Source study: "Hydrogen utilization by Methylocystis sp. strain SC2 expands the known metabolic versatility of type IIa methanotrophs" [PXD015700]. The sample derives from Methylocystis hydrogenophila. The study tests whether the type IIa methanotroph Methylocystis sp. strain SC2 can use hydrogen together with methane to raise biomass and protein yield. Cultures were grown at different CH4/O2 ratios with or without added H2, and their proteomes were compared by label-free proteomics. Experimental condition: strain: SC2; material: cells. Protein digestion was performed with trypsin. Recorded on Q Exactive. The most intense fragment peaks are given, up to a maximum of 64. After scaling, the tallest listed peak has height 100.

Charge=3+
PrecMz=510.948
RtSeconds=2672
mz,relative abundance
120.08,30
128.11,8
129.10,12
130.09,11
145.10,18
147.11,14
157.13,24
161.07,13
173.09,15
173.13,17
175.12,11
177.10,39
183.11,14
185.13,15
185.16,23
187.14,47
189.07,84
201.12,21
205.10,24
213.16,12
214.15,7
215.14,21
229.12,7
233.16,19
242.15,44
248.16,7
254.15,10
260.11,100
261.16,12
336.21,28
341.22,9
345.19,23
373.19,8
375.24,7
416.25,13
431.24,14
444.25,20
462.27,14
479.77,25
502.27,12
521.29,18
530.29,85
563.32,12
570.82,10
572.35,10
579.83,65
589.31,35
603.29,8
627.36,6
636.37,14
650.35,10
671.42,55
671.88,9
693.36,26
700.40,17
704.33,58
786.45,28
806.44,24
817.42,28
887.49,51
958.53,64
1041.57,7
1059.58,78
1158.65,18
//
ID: MGAIVTATDVRPATK
Confidence in the match: secure
Also possible: none
Modified residues: none | Calculated mass: 1529.8236 Da | Backbone bonds with an ion: 13 of 14 | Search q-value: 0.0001 | Stretches of unproven order: P12-A13
Labelled peaks:
- b3, 260.11
- y10²⁺, 530.29
- b2, 189.07
- y10, 1059.58
- y11²⁺, 579.83
- y9, 958.53
- y6, 671.42
- y8, 887.49
- internal GAI, 242.15
- y6²⁺, 336.21
- y7, 786.45
- y9²⁺, 479.77
- internal AI-CO, 157.13
- internal IV-CO, 185.16
- internal VT, 201.12
- y8²⁺, 444.25
- y11, 1158.65
- internal TA-CO, 145.10
- y10-H2O²⁺, 521.29
- internal VT-CO, 173.13
- y14²⁺, 700.40
- internal TA, 173.09
- internal AI, 185.13
- y1, 147.11
- y12²⁺, 636.37
- internal VT-H2O, 183.11
- a2, 161.07
- y4, 416.25
- internal IV, 213.16
- y1-H2O, 129.10
- y1-NH3, 130.09
- y11-H2O²⁺, 570.82
- y5, 572.35
- internal GAIV, 341.22
- y13²⁺, 671.88
- b4, 373.19
- y10-H2O, 1041.57
- y2, 248.16
- y12-H2O²⁺, 627.36
Another precursor seems to contribute: IFILHADHEQNASTSTVR, charge 4, m/z 510.51; its peaks: y1 175.12, b2 261.16, y3 375.24, y4 462.27, y5 563.32, y6 650.35